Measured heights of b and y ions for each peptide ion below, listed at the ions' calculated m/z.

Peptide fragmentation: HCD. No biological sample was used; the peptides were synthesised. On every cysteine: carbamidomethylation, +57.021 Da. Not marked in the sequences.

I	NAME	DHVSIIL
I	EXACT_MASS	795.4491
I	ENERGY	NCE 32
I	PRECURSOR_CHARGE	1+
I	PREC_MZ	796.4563
   Ion m/z  Rel. Int. assignment
   665.362         18         b6
   552.278         27         b5
   439.194         48         b4
   352.162         84         b3
   253.093        100         b2
$$$$

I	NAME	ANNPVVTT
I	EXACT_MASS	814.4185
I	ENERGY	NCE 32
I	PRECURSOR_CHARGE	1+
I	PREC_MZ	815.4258
   Ion m/z  Rel. Int. assignment
   595.320         52         b6
   516.303         76         y5
   496.251         61         b5
   397.183         34         b4
   300.130        100         b3
   186.087         53         b2
$$$$

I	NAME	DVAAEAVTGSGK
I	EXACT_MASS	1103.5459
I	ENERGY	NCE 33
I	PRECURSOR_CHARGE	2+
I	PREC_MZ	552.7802
   Ion m/z  Rel. Int. assignment
   890.458         84        y10
   819.421         55         y9
   748.384         56         y8
   619.341         52         y7
   557.257          4         b6
   548.304         31         y6
   486.219          5         b5
   449.235         56         y5
   357.177         12         b4
   348.188         33         y4
   291.166         10         y3
   286.140         46         b3
   215.103        100         b2
   204.134          9         y2
   147.113          4         y1
$$$$

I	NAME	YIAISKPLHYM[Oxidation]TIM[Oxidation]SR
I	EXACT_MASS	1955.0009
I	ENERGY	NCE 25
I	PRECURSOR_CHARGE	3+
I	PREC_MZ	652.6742
   Ion m/z  Rel. Int. assignment
  1070.476          2         y8
   933.417          5         y7
   896.976          3      y15^2
   840.434        100      y14^2
   804.915         24      y13^2
   770.354          2         y6
   748.373         41      y12^2
   704.857          8      y11^2
   640.810          9      y10^2
   623.318          2         y5
   593.835          4      b10^2
   512.303          3       b9^2
   467.212          3       y7^2
   461.276          4         b4
   348.192         16         b3
   277.155         20         b2
$$$$

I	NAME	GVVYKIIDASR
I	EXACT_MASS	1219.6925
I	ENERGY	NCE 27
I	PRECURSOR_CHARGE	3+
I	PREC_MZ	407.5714
   Ion m/z  Rel. Int. assignment
   965.541          4         y8
   802.478         38         y7
   674.383        100         y6
   660.408          8         b6
   561.299         73         y5
   547.324          1         b5
   532.809         50       y9^2
   523.798          1      b10^2
   483.274         46       y8^2
   448.215         42         y4
   419.229          1         b4
   401.743         56       y7^2
   333.188         28         y3
   262.151          4         y2
   256.166          5         b3
   175.119          6         y1
   157.097         31         b2
$$$$

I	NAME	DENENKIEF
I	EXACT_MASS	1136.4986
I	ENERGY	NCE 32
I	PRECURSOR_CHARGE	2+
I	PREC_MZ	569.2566
   Ion m/z  Rel. Int. assignment
   972.427         25         b8
   893.436         21         y7
   843.384         44         b7
   779.393          7         y6
   730.300         16         b6
   650.351         16         y5
   602.205         14         b5
   536.308         11         y4
   488.162         15         b4
   365.654          2       b6^2
   359.120         13         b3
   295.129          8         y2
   245.077         47         b2
   166.086        100         y1
$$$$

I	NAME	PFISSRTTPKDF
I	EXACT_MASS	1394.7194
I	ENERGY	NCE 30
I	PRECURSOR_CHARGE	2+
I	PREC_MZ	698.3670
   Ion m/z  Rel. Int. assignment
  1298.674         21        y11
  1151.605         57        y10
  1115.621         11        b10
  1038.521         52         y9
   987.526          6         b9
   951.489         12         y8
   890.473         75         b8
   864.457          3         y7
   789.425          4         b7
   708.356          3         y6
   688.378          6         b6
   649.841         24      y11^2
   615.828         97      b11^2
   576.306         18      y10^2
   558.314         42      b10^2
   506.261         44         y4
   445.740          7       b8^2
   445.245          4         b4
   409.208          7         y3
   358.213         16         b3
   281.113          6         y2
   245.128        100         b2
   166.086          8         y1
$$$$

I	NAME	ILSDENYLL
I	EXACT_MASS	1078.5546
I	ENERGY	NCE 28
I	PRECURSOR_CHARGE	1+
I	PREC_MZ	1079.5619
   Ion m/z  Rel. Int. assignment
   948.467         31         b8
   853.394          8         y7
   835.383        100         b7
   672.320         34         b6
   558.277         14         b5
   429.234          6         b4
   408.249          7         y3
   245.186          5         y2
   227.175         11         b2
$$$$

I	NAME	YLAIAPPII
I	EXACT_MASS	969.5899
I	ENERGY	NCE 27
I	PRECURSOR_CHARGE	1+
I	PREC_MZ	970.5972
   Ion m/z  Rel. Int. assignment
   839.503          2         b8
   629.366          2         b6
   532.313          2         b5
   510.329          6         y5
   461.276          2         b4
   439.292        100         y4
   348.192          6         b3
   342.239          4         y3
   277.155          1         b2
$$$$